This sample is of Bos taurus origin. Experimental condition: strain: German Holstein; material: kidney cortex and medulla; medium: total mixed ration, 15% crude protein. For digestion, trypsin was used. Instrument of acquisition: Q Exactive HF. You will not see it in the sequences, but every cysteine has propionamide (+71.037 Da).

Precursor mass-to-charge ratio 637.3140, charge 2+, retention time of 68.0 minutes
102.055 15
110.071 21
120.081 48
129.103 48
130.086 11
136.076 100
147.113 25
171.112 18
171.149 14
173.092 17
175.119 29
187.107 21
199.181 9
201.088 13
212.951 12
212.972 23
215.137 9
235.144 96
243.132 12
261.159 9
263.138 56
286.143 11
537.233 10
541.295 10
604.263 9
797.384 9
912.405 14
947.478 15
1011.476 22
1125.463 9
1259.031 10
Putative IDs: {"YVVDFLM[Oxidation]ENK": 0.90}
Chemical formula: C58H88N12O18S
Error: +5.8 ppm
Intensity explained: 66%
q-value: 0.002
Peak labels:
mz,ion
102.06,imm. E
120.08,imm. F
129.10,y1-H2O
130.09,y1-NH3
136.08,imm. Y
147.11,y1
235.14,a2
261.16,y2
263.14,b2
537.23,y4
797.38,y6
912.41,y7
947.48,y8-CH4SO
1011.48,y8